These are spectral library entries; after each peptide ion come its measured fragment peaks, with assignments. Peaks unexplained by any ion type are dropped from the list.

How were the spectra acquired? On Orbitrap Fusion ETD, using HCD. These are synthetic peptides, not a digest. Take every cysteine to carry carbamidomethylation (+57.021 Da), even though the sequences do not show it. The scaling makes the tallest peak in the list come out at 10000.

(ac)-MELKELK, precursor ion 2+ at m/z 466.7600
mz 102.055 intens 2946 "imm(E)"
mz 104.053 intens 3564 "imm(M)"
mz 129.102 intens 7433 "y1-H2O"
mz 130.086 intens 2299 "y1-NH3"
mz 146.063 intens 8348 "a1"
mz 147.113 intens 4673 "y1"
mz 174.058 intens 6968 "b1"
mz 242.186 intens 1615 "y2-H2O"
mz 260.197 intens 5852 "y2"
mz 303.101 intens 4725 "b2"
mz 315.714 intens 737 "y5^2+"
mz 371.229 intens 9226 "y3-H2O"
mz 380.235 intens 1755 "y6^2+"
mz 388.189 intens 436 "a3"
mz 389.239 intens 2026 "y3"
mz 416.183 intens 1549 "b3"
mz 457.752 intens 1035 "p-H2O^2+"
mz 484.313 intens 702 "int. LKEL"
mz 499.327 intens 642 "y4-H2O"
mz 500.270 intens 1584 "int. ELKE"
mz 517.334 intens 3969 "y4"
mz 544.276 intens 413 "b4"
mz 612.403 intens 423 "y5-H2O"
mz 630.419 intens 6231 "y5"
mz 655.311 intens 1283 "b5-H2O"
mz 673.322 intens 4070 "b5"
mz 741.449 intens 2560 "y6-H2O"
mz 759.461 intens 10000 "y6"
mz 786.401 intens 804 "b6"
Confidence: probable, 90%